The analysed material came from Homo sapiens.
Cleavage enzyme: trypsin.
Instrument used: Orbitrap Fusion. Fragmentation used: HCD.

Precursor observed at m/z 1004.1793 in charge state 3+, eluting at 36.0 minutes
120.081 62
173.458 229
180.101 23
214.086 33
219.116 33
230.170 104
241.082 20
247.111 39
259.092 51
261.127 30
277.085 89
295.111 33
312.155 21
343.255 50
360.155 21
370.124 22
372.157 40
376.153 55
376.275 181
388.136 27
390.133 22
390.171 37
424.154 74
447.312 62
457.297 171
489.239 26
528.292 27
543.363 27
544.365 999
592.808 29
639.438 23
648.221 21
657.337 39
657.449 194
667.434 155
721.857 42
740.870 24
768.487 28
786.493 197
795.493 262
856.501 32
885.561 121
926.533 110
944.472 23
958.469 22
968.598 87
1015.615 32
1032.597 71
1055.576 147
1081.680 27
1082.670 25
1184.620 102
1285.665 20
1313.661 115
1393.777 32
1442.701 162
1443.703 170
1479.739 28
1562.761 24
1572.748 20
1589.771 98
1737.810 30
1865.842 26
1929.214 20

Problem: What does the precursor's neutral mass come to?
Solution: Applying (m/z − 1.00728) × 3 yields 3009.516 Da.

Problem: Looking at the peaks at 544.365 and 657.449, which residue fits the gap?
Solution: gap=113.084; residue=leucine or isoleucine (L/I); residue mass=113.084

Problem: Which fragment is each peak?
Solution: 376.275 is y1+, 447.312 is y2+, 544.365 is y3+, 657.449 is y4+, 786.493 is y5+, 885.561 is y6+, 1032.597 is y7+, 343.255 is b1+, 457.297 is b2+, 667.434 is b4+, 795.493 is b5+, 926.533 is b6+, 1055.576 is b7+, 1184.620 is b8+, 1313.661 is b9+, 1442.701 is b10+, 1589.771 is b11+, 1865.842 is b13+, 639.438 is y4-H2O+, 768.487 is y5-H2O+, 968.598 is y7-CH4SO+, 1081.680 is y8-CH4SO+, 1572.748 is b11-NH3+, 1285.665 is a9+, 219.116 is int M[Oxidation]V-CO, 241.082 is int EE-H2O, 247.111 is int M[Oxidation]V, 259.092 is int EE, 261.127 is int IM[Oxidation], 277.085 is int M[Oxidation]E, 295.111 is int FM[Oxidation], 370.124 is int EEE-H2O, 372.157 is int M[Oxidation]EI-H2O, 376.153 is int M[Oxidation]VE, 388.136 is int EEE, 390.133 is int MEE, 390.171 is int M[Oxidation]EI, 424.154 is int EFM[Oxidation], 489.239 is int EIM[Oxidation]V, 120.081 is imm F, 230.170 is tag ion, 1443.703 is b10+ isotope

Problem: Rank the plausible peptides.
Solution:
  [TMT6plex]-INPLQMEEEEFM[Oxidation]EIM[Oxidation]VEIPAK[TMT6plex]: 0.99

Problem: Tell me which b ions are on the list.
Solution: b1, b2, b4, b5, b6, b7, b8, b9, b10, b11 and b13.

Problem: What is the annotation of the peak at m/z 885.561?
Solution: The signal at m/z 885.561 is annotated y6+: the last 6 residues (VEIPAK), charge 1+.